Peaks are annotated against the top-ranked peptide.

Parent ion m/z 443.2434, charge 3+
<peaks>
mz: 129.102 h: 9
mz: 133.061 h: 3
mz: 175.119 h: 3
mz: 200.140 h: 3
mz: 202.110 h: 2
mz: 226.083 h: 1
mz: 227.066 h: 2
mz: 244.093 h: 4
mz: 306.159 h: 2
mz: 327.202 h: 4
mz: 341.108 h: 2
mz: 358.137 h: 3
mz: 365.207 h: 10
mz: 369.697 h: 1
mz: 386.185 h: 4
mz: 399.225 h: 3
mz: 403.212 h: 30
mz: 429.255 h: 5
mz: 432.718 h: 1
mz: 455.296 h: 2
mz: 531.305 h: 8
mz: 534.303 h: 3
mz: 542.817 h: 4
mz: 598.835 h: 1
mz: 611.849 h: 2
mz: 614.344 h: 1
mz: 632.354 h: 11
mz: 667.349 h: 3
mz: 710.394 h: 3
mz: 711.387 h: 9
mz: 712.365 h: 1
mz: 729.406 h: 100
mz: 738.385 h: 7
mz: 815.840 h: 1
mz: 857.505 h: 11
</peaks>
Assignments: 175.119 [y1] | 306.159 [y2] | 403.212 [y3] | 202.110 [y3++] | 531.305 [y4] | 632.354 [y5] | 729.406 [y6] | 365.207 [y6++] | 857.505 [y7] | 429.255 [y7++] | 542.817 [y9++] | 244.093 [b2] | 358.137 [b3] | 386.185 [y3-NH3] | 614.344 [y5-H2O] | 534.303 [y9-NH3++] | 226.083 [b2-H2O] | 227.066 [b2-NH3] | 341.108 [b3-NH3] | 327.202 [internal KPT] | 455.296 [internal KPTK]
Top hit: DQNLKPTKPMR
Match confidence: 0.99
Also possible: none in contention
Modifications: none
Precursor mass error: +0.4 ppm
Matched intensity: 82%
Backbone bonds with an ion: 9 of 10
Species: Mus musculus
Peptide ends: one end was not made by the enzyme

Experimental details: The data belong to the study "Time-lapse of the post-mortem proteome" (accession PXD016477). The sample analysed here came from Mus musculus. Dentaries cleaned, crushed, HCl-demineralised; pellet resuspended in ammonium bicarbonate/DTT/urea, trypsin digested; nano-LC C18 120 min gradient on Q Exactive, DDA top-10, label-free spectral counting. Cleaved with trypsin. Instrument = Q Exactive.